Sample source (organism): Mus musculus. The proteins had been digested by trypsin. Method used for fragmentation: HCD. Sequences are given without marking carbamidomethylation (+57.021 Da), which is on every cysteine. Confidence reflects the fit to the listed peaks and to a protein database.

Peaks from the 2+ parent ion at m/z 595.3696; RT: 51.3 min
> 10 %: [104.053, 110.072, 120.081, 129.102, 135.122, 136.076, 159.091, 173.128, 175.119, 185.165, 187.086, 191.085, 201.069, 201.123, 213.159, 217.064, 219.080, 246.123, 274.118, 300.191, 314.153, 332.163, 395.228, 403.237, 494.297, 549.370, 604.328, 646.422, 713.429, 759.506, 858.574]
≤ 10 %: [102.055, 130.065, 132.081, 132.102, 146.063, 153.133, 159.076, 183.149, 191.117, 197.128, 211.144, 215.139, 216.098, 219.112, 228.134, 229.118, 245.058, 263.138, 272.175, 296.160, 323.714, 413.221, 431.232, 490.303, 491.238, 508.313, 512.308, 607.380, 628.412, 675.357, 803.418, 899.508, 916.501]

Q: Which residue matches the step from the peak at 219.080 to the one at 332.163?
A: The two peaks differ by 113.083; this matches leucine or isoleucine (L/I), residue mass 113.084.

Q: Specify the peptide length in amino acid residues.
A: 11 amino acid residues.

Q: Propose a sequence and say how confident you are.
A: {"MSLVLPPTVVK[+6.0201]": "99%"}

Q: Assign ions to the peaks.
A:
* 153.133 = y1
* 549.370 = y5
* 646.422 = y6
* 323.714 = y6^2+
* 759.506 = y7
* 858.574 = y8
* 219.080 = b2
* 332.163 = b3
* 431.232 = b4
* 135.122 = y1-H2O
* 628.412 = y6-H2O
* 201.069 = b2-H2O
* 314.153 = b3-H2O
* 413.221 = b4-H2O
* 191.085 = a2
* 403.237 = a4
* 296.160 = PPT internal
* 300.191 = SLV internal
* 395.228 = PPTV internal
* 494.297 = PPTVV internal
* 104.053 = immonium M

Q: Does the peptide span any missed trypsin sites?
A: None present.